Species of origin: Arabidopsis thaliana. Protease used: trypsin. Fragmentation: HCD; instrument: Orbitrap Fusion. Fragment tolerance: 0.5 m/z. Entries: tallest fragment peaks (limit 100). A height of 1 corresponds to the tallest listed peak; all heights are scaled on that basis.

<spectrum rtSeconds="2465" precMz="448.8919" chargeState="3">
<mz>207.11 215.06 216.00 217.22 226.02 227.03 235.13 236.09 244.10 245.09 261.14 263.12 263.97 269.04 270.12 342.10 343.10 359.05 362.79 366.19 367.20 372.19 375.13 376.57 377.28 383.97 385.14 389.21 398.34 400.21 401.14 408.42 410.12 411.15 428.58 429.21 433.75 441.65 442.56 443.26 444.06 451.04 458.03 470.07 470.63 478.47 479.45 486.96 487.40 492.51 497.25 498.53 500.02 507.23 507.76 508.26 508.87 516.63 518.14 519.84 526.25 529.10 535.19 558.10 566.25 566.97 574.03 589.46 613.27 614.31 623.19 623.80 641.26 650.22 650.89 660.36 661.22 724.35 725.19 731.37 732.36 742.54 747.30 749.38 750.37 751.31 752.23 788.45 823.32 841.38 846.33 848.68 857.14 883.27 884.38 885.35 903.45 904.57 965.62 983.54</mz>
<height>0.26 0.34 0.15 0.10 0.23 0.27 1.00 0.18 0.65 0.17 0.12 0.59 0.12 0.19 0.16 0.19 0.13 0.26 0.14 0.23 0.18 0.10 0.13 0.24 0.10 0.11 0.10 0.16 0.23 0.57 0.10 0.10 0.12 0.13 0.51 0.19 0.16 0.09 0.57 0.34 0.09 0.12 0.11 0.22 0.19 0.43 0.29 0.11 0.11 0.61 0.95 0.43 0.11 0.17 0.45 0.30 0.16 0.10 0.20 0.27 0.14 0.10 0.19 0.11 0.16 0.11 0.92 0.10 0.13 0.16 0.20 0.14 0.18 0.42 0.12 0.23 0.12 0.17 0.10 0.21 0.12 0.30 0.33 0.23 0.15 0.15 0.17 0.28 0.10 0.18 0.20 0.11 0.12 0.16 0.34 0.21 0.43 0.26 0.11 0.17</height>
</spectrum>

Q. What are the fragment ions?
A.
| m/z | ion |
|---|---|
| 263.12 | y2 +ML |
| 400.21 | y3 +H |
| 497.25 | y4 +P |
| 660.36 | y5 +Y |
| 788.45 | y6 +K |
| 903.45 | y7 +D |
| 574.03 | y9^2 +DQ |
| 401.14 | y3 13C |
| 661.22 | y5 13C |
| 904.57 | y7 13C |

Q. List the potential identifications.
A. VVDQDKYPHML
How sure: very strong, 99%
Competing matches: nothing close

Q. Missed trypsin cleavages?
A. The peptide has 1, after K6.

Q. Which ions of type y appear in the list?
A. y2, y3, y4, y5, y6, y7 and y9.